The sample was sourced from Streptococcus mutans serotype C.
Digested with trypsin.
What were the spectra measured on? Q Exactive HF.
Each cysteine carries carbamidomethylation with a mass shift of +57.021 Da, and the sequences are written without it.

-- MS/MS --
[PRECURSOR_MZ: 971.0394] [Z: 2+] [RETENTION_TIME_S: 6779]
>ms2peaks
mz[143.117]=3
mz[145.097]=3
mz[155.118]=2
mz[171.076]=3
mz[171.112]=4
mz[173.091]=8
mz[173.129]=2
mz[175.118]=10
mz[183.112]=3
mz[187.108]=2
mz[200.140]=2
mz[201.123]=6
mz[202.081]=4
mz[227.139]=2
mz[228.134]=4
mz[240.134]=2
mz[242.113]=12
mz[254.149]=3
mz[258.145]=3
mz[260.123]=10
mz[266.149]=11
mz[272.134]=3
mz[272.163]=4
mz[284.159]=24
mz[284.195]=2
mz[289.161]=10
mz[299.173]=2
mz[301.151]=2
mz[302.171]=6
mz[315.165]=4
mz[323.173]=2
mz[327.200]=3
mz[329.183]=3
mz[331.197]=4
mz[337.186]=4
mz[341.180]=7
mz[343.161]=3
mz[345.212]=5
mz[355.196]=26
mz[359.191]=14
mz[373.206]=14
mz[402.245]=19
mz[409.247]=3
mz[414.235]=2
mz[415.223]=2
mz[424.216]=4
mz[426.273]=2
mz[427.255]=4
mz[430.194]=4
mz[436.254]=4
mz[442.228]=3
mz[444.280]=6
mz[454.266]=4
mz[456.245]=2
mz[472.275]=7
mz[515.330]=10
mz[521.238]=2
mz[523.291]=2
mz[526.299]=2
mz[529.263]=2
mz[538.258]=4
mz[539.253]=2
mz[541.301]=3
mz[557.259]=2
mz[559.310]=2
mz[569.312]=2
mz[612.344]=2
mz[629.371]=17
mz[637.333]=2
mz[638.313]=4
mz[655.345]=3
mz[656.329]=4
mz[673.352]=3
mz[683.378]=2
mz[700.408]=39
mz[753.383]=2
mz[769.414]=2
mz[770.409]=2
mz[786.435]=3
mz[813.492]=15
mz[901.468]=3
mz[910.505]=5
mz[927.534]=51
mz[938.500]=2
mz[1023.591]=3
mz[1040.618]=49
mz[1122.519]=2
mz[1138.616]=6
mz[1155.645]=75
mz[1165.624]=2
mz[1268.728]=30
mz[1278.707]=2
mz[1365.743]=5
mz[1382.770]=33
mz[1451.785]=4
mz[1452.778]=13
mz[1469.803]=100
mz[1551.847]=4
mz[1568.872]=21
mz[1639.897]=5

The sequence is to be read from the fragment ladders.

A precursor at m/z 971.0394 with charge 2+ means a neutral mass of 1940.064 Da.

y series, C-terminal residue first, counted from water plus a proton (19.018):
y1 175.118: +156.100 = R
y2 289.161: +114.043 = N
y3 402.245: +113.084 = L/I
y4 515.330: +113.085 = L/I
y5 629.371: +114.041 = N
y6 700.408: +71.037 = A
y7 813.492: +113.084 = L/I
y8 927.534: +114.042 = N
y9 1040.618: +113.084 = L/I
y10 1155.645: +115.027 = D
y11 1268.728: +113.083 = L/I
y12 1382.770: +114.042 = N
y13 1469.803: +87.033 = S
y14 1568.872: +99.069 = V
y15 1639.897: +71.025 = A
Remaining mass between the last y ion and MH+: 301.17 = a gap (residues unknown)

b series, N-terminal end first, starting from the mass of a proton (1.007):
b2 201.123: +200.116 = tentatively L/I + S, or T + V, order unknown
b3 302.171: +101.048 = T
b4 373.206: +71.035 = A
b5 472.275: +99.069 = V
b6 559.310: +87.035 = S
b7 673.352: +114.042 = N
b8 786.435: +113.083 = L/I
b9 901.468: +115.033 = D

Reading, N- to C-terminus: <gap 200.116>TAVSNLDLNLANLLNR (unresolved stretches are given as masses). Mass does not tell L from I, so L stands for either.

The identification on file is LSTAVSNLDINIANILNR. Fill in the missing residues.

LS weighs 200.116, for the gap of 200.116.
Calculated mass 1940.069 Da; observed 1940.064 Da.

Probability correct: 99%
Peak labels: 1469.803 is y13, 1155.645 is y10, 927.534 is y8, 1040.618 is y9, 700.408 is y6, 1382.770 is y12, 1268.728 is y11, 355.196 is b4-H2O, 284.159 is b3-H2O, 1568.872 is y14, 402.245 is y3, 629.371 is y5, 813.492 is y7, 359.191 is int. STAV, 373.206 is b4, 1452.778 is y13-NH3, 242.113 is int. STA-H2O, 515.330 is y4, 260.123 is int. STA, 175.118 is y1, 289.161 is y2, 173.091 is int. TA, 472.275 is b5, 201.123 is b2, 444.280 is a5, 302.171 is b3, 1138.616 is y10-NH3, 345.212 is a4, 910.505 is y8-NH3, 1365.743 is y12-NH3, 1639.897 is y15, 454.266 is b5-H2O, 171.112 is int. AV, 430.194 is int. SNLD, 202.081 is int. SN, 228.134 is int. NL, 1451.785 is y13-H2O, 656.329 is b7-NH3, 1551.847 is y14-NH3, 315.165 is int. SNL, 673.352 is b7, 786.435 is b8, 145.097 is int. TA-CO, 183.112 is b2-H2O, 343.161 is int. NLD, 901.468 is b9, 258.145 is int. AVS, 143.117 is int. AV-CO, 272.134 is y2-NH3, 1023.591 is y9-NH3, 655.345 is b7-H2O, 541.301 is b6-H2O, 683.378 is y6-NH3, 173.129 is a2, 456.245 is int. NLDI, 612.344 is y5-NH3, 414.235 is int. VSNL, 240.134 is int. AVS-H2O, 200.140 is int. NL-CO, 187.108 is int. VS, 299.173 is int. NIA, 769.414 is b8-NH3, 301.151 is int. VSN, 559.310 is b6